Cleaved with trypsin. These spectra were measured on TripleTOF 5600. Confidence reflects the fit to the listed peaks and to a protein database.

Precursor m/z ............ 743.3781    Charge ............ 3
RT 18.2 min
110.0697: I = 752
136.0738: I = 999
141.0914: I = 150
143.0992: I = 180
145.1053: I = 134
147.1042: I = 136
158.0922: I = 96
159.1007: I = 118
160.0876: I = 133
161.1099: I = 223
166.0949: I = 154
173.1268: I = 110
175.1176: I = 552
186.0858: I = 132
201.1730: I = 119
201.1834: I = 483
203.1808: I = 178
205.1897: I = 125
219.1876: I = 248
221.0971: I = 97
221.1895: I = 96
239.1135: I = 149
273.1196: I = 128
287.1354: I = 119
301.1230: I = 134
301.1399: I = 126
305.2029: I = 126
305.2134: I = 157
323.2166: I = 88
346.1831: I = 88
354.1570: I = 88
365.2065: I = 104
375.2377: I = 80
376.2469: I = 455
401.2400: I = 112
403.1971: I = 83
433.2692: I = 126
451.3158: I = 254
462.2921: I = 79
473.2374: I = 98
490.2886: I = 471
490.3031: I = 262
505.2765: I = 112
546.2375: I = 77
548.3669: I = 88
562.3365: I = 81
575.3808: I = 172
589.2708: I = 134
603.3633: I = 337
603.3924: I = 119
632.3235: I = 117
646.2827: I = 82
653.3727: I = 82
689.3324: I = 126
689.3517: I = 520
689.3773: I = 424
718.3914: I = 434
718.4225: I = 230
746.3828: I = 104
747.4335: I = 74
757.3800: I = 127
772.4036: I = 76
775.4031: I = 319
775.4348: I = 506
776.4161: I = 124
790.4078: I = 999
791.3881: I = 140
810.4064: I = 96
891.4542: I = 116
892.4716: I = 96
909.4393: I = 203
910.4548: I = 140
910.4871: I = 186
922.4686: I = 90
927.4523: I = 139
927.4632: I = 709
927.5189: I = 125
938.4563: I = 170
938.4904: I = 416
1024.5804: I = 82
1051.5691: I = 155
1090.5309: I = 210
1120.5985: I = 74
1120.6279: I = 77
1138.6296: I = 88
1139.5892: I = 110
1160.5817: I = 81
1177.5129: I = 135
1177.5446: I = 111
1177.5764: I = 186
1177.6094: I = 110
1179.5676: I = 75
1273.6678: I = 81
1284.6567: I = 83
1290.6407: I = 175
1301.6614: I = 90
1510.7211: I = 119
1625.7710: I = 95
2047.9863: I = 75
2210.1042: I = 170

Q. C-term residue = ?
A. Arginine, i.e. R.

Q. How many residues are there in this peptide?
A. It contains 17 residues.

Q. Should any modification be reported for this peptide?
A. Yes, this peptide has an iTRAQ 8-plex tag on the N-terminus and deamidation on N4.

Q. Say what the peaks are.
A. 175.1176: y1 +R | 689.3517: y6 | 790.4078: y7 +T | 927.4632: y8 +H | 1090.5309: y9 +Y | 1177.5446: y10 +S | 1290.6407: y11 +L | 1510.7211: y13 +GY | 1625.7710: y14 +N(deam) | 376.2469: b1 +(itraq8)-A | 490.2886: b2 +N | 718.3914: b4 +LN(deam) | 775.4348: b5 +G | 938.4904: b6 +Y | 1051.5691: b7 +L | 1301.6614: b9 +SY | 158.0922: y1-NH3 | 287.1354: y2-NH3 | 772.4036: y7-H2O | 909.4393: y8-H2O | 910.4548: y8-NH3 | 1120.5985: b8-H2O | 1284.6567: b9-NH3 | 462.2921: a2 | 575.3808: a3 | 910.4871: a6 | 1273.6678: a9 | 186.0858: GQ internal | 239.1135: HT internal | 273.1196: GQS internal | 110.0697: imm H | 136.0738: imm Y | 305.2134: intact tag

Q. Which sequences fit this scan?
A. (itraq8)-ANLN(deam)GYLSYHTGQSLER
ID confidence: near certain, 99%

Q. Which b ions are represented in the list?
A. b1, b2, b4, b5, b6, b7 and b9.

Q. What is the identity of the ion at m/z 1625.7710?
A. m/z 1625.7710 is identified as y14, representing the last 14 residues (NGYLSYHTGQSLER), charge 1+.

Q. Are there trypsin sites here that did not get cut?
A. Missed cleavages: none.